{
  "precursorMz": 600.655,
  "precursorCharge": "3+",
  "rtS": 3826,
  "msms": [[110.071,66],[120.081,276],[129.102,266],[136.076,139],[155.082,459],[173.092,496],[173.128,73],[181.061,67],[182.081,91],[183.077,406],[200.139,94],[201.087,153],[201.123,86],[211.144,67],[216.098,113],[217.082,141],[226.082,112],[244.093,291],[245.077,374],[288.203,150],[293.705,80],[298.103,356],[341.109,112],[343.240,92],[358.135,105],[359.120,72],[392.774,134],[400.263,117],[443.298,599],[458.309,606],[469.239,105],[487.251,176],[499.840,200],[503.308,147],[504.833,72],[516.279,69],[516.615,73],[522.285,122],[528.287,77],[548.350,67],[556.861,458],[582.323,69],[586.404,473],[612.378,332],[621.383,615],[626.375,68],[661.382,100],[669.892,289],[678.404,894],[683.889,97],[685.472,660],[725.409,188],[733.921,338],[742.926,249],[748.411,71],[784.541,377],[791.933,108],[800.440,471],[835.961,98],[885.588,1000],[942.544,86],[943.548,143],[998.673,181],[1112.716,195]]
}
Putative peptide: EADENENITVVKGIRL (confidence 0.99)
Modified residues: none
Molecular formula: C76H130N22O28
Theoretical neutral mass: 1798.9425 Da
Matched intensity: 78%
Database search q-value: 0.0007
Protein match: MICOS complex subunit MIC19 (CHCHD3, Q9NX63)
Residues: 13-28
Taxon: Homo sapiens
Neutral mass: 1798.943 Da
Fragment ions: 885.588 is y8+; 678.404 is y12++; 685.472 is y6+; 621.383 is y11++; 458.309 is y4+; 443.298 is y8++; 173.092 is a2+; 586.404 is y5+; 800.440 is y14++; 556.861 is y10++; 183.077 is b2-H2O+; 784.541 is y7+; 245.077 is internal DE; 298.103 is b3-H2O+; 733.921 is y13-H2O++; 612.378 is y11-H2O++; 244.093 is internal EN; 669.892 is y12-NH3++; 742.926 is y13++; 499.840 is y9++; 1112.716 is y10+; 998.673 is y9+; 201.087 is b2+; 288.203 is y2+; 217.082 is internal DE-CO; 392.774 is y7++; 216.098 is internal EN-CO; 226.082 is internal EN-H2O; 341.109 is internal DEN-H2O; 791.933 is y14-NH3++; 358.135 is internal NEN; 835.961 is y15++; 343.240 is y6++; 201.123 is internal TV; 293.705 is y5++; 173.128 is internal TV-CO; 359.120 is internal DEN; 548.350 is y10-NH3++

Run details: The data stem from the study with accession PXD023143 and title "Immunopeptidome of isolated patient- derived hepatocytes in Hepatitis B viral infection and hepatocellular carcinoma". The sample under study is from Homo sapiens. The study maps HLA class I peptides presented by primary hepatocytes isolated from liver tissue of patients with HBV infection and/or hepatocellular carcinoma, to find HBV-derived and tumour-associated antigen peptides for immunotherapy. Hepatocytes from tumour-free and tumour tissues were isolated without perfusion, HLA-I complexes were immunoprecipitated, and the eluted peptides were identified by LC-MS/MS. Sample details: extract: HLA-I bound peptides (immunoprecipitation). The analysis was done without digesting the sample with a protease. These are HCD spectra acquired on Orbitrap Fusion Lumos.